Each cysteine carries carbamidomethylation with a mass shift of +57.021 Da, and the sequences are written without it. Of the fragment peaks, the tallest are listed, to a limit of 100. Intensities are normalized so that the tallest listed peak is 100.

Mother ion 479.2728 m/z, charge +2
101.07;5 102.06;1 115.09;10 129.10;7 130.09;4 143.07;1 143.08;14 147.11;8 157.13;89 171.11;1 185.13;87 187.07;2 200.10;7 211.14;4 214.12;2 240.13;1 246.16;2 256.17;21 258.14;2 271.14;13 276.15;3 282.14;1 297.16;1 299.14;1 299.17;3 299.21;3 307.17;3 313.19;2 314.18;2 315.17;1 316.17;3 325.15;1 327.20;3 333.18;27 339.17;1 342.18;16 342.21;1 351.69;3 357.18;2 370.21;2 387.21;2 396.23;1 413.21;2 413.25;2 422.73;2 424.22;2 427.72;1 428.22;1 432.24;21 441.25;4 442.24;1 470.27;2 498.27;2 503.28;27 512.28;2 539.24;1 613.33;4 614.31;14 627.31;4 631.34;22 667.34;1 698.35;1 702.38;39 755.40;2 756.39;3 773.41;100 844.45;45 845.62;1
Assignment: LAAAQAVGEK, confident, 99%
Calculated monoisotopic mass: 956.5291 Da; Precursor error: +2.0 ppm; From protein: Large ribosomal subunit protein bL9 (rplI, Q2SWJ6); Protein's organism: Burkholderia thailandensis; Observed mass: 956.531 Da; Order taken from the database: none
Ions assigned:
773.41 y(8)
157.13 a(2)
185.13 b(2)
844.45 y(9)
702.38 y(7)
333.18 y(3)
503.28 y(5)
631.34 y(6)
432.24 y(4)
256.17 b(3)
342.18 internal-AAAQ
614.31 y(6)-NH3
143.08 internal-AA
271.14 internal-AAQ
115.09 internal-AA-CO
147.11 y(1)
129.10 y(1)-H2O
200.10 internal-AQ
101.07 Imm-Q
613.33 y(6)-H2O
130.09 y(1)-NH3
351.69 y(7)++
276.15 y(2)
327.20 b(4)
299.21 a(4)
316.17 y(6)++
299.17 internal-QAV
756.39 y(8)-NH3
307.17 y(6)-H2O++
214.12 internal-AAA
187.07 internal-GE
470.27 parent-H2O++
422.73 y(9)++
755.40 y(8)-H2O
387.21 y(8)++
258.14 y(2)-H2O
370.21 internal-AQAV
357.18 internal-AVGE
315.17 y(3)-H2O
171.11 internal-AV
102.06 Imm-E

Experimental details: Species listed for the study: Homo sapiens and Burkholderia thailandensis. Recorded for this sample: extract: total lysate (input); fraction: gel band 9. The digest was prepared with trypsin. Instrument: Q Exactive.